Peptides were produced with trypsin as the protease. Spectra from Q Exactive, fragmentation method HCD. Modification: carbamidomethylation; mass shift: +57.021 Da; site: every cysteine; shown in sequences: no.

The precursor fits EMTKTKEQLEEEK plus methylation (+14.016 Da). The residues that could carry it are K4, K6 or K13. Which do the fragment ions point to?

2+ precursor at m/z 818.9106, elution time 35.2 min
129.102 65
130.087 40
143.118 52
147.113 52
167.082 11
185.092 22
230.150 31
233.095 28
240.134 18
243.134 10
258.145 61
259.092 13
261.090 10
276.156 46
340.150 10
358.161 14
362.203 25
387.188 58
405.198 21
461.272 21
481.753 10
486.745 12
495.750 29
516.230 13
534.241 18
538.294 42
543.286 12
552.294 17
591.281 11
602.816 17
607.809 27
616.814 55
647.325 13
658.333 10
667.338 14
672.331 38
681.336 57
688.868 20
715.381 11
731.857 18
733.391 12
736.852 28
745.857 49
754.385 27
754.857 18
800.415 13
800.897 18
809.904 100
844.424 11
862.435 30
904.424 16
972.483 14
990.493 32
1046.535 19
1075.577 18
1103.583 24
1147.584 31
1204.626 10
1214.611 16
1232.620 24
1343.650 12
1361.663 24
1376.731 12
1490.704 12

b5 at 591.281, y8 at 1046.535 and y9 at 1147.584 will fit K6 but will not fit K4. On the basis of y1 at 147.113, b10^2 at 616.814 and b11^2 at 681.336, the site that fits is K6, not K13. So it is K6: EMTKTK(me)EQLEEEK.

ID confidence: 0.90
Labelled peaks: 129.102 (y1-H2O), 130.087 (y1-NH3), 147.113 (y1), 230.150 (internal TK), 233.095 (a2), 243.134 (internal LE), 258.145 (y2-H2O), 259.092 (internal EE), 261.090 (b2), 276.156 (y2), 387.188 (y3-H2O), 405.198 (y3), 486.745 (b8-H2O^2), 495.750 (b8^2), 516.230 (y4-H2O), 534.241 (y4), 543.286 (b9-H2O^2), 552.294 (b9^2), 591.281 (b5), 607.809 (b10-H2O^2), 616.814 (b10^2), 647.325 (y5), 672.331 (b11-H2O^2), 681.336 (b11^2), 688.868 (y11^2), 715.381 (b6-H2O), 733.391 (b6), 736.852 (b12-H2O^2), 745.857 (b12^2), 754.385 (y12^2), 809.904 (precursor-H2O^2), 844.424 (b7-H2O), 862.435 (b7), 904.424 (y7), 972.483 (b8-H2O), 990.493 (b8), 1046.535 (y8), 1075.577 (a9), 1103.583 (b9), 1147.584 (y9), 1204.626 (a10), 1214.611 (b10-H2O), 1232.620 (b10), 1343.650 (b11-H2O), 1361.663 (b11), 1376.731 (y11), 1490.704 (b12)